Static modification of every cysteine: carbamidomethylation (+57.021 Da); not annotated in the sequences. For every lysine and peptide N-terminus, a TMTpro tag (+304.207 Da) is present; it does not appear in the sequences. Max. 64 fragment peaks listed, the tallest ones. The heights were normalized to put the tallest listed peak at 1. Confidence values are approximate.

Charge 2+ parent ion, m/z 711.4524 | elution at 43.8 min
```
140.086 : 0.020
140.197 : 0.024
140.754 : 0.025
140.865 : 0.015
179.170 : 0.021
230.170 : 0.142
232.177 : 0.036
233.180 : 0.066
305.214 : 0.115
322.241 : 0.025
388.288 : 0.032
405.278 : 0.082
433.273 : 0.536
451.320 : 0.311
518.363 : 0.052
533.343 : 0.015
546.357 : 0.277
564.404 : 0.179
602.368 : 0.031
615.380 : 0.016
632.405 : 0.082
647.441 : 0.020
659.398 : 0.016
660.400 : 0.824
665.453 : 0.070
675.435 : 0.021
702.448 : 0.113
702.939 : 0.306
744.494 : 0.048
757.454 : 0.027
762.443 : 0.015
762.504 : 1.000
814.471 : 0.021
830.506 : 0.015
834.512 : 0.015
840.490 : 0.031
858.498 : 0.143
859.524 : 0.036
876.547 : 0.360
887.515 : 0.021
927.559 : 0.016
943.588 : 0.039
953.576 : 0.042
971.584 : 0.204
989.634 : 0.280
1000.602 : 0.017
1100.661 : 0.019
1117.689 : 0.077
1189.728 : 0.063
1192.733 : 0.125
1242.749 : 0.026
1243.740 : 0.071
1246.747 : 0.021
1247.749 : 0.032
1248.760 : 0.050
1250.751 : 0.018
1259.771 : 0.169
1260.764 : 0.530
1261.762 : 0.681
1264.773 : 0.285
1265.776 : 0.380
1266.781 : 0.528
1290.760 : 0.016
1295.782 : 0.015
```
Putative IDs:
* QLNPTLK, probability 0.99
Modified residues: only the fixed ones
Formula: C52[13C]14H114N12[15N]4O17
Theoretical neutral mass: 1420.8899 Da
Bond coverage: 6 of 6
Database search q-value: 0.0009
Protein match: Inactive phospholipase C-like protein 1 (Plcl1, Q3USB7)
Position in protein: 271-277
Residues whose order the peaks leave open: none
Interpreted peaks:
y1	451.320
y2	564.404
y3	665.453
y4	762.504
y5	876.547
y6	989.634
b1	433.273
b2	546.357
b3	660.400
b4	757.454
b5	858.498
b6	971.584
y3-H2O	647.441
y4-H2O	744.494
y5-NH3	859.524
b5-H2O	840.490
b6-H2O	953.576
a1	405.278
a2	518.363
a3	632.405
a5	830.506
a6	943.588
precursor-H2O^2	702.448
precursor-NH3^2	702.939
cleaved tag	305.214

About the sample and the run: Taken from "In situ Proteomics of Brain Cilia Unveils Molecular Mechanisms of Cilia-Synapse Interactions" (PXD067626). Material from Mus musculus was analysed. Digestion protease: trypsin. The data were collected using HCD fragmentation.